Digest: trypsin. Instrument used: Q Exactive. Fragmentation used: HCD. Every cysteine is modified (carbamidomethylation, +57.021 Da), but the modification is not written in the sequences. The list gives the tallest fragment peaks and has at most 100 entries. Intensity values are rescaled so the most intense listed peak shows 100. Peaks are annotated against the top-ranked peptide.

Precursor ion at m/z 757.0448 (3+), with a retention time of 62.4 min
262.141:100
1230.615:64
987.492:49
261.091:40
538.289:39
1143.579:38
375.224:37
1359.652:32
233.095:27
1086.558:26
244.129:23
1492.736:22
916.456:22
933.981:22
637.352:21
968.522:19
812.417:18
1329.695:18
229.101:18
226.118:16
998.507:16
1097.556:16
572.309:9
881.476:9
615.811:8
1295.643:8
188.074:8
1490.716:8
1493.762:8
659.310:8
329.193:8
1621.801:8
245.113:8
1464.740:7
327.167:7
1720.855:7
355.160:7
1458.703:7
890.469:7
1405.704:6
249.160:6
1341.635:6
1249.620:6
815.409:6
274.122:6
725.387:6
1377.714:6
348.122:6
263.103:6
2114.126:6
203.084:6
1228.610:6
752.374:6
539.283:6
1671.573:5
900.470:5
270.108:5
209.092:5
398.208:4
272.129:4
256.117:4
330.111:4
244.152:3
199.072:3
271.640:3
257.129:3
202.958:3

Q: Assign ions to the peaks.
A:
262.141,y2
375.224,y3
538.289,y4
637.352,y5
752.374,y6
1295.643,y11
812.417,y14^2
890.469,y16^2
933.981,y17^2
998.507,y18^2
274.122,b3
244.129,y2-H2O
245.113,y2-NH3
881.476,y16-H2O^2
329.193,int ATR
330.111,int MES-H2O
348.122,int MES

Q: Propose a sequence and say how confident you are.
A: AAMESGVATRPIADFDVYIDK
Certainty: 99%

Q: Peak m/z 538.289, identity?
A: m/z 538.289 is labelled y4, which refers to the last 4 residues (YIDK), charge 1+.